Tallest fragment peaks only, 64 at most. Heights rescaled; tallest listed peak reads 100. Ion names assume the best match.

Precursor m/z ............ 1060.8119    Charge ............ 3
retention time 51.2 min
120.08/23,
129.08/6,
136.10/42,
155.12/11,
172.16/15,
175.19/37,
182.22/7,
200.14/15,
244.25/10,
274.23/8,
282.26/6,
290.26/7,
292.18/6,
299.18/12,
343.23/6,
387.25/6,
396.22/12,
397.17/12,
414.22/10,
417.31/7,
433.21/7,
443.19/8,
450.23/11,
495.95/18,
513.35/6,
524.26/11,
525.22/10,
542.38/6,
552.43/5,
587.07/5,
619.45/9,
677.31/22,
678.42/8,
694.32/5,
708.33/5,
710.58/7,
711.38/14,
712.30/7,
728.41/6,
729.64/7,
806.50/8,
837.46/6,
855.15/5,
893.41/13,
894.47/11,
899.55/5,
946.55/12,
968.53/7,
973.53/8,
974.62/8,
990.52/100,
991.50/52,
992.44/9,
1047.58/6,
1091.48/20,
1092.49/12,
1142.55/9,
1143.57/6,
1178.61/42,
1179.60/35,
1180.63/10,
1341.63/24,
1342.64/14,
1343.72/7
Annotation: 120.08: imm(F), 136.10: imm(Y), 172.16: a2, 175.19: y1, 182.22: b2-H2O, 200.14: b2, 290.26: y2, 299.18: b3, 396.22: b4-H2O, 414.22: b4, 433.21: y3-NH3, 450.23: y3, 495.95: y8++, 524.26: b5-H2O, 542.38: b5, 677.31: y5, 678.42: y5 M+1, 711.38: b6-NH3, 712.30: b6-NH3 M+1, 728.41: b6, 806.50: y6, 893.41: y7, 968.53: b8-NH3, 973.53: y8-NH3, 990.52: y8, 991.50: y8 M+1, 1091.48: y9, 1092.49: y9 M+1, 1178.61: y10, 1179.60: y10 M+1, 1341.63: y11, 1342.64: y11 M+1
First choice: QAVDQWKEETGYGFSLYSTPSENLC[+57.0215]DR (0.99)
Chemical formula: C138H202N36O49S
Precursor mass error: -0.1 ppm
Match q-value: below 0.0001

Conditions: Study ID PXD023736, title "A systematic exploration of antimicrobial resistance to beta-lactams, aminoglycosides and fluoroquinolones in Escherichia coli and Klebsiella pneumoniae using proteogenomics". The sample was taken from Escherichia coli. Experimental condition: material: cell pellet; medium: Mueller-Hinton II broth; time: overnight culture. Proteins were proteolysed with trypsin. Fragmentation was carried out by HCD, with Orbitrap Fusion Lumos as the instrument. The fragment scans are low resolution (about ±0.5 m/z).